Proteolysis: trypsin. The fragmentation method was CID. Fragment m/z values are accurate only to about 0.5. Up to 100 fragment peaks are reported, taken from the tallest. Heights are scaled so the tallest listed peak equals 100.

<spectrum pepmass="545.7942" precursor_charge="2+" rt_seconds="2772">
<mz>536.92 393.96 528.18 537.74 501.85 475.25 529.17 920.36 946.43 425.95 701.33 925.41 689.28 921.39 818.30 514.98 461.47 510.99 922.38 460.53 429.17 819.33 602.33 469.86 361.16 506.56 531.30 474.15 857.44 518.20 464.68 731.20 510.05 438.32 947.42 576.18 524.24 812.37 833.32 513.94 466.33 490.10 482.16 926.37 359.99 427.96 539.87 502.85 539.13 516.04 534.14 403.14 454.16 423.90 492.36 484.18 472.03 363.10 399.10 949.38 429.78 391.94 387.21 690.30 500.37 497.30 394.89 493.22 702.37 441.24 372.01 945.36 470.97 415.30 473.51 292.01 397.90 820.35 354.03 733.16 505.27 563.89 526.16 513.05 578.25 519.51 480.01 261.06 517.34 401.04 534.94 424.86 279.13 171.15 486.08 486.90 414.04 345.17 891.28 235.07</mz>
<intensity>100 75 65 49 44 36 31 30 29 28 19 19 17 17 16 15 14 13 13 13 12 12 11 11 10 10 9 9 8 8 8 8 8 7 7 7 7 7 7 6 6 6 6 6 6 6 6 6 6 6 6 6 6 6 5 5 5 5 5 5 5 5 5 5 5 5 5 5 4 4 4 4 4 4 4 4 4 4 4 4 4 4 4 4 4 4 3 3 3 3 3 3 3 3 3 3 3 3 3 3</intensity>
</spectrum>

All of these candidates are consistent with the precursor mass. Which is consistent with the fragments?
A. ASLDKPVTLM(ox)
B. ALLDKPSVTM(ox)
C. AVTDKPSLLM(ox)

Answer C: AVTDKPSLLM(ox).

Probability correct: 0.98
Matched peaks:
  279.13 y2
  576.18 y5
  920.36 y8
  460.53 y8^2+
  171.15 b2
  387.21 b4
  514.98 b5
  812.37 b8
  925.41 b9
  261.06 y2-18
  536.92 prec-18^2+
  516.04 b5 13C
  921.39 y8 13C
  926.37 b9 13C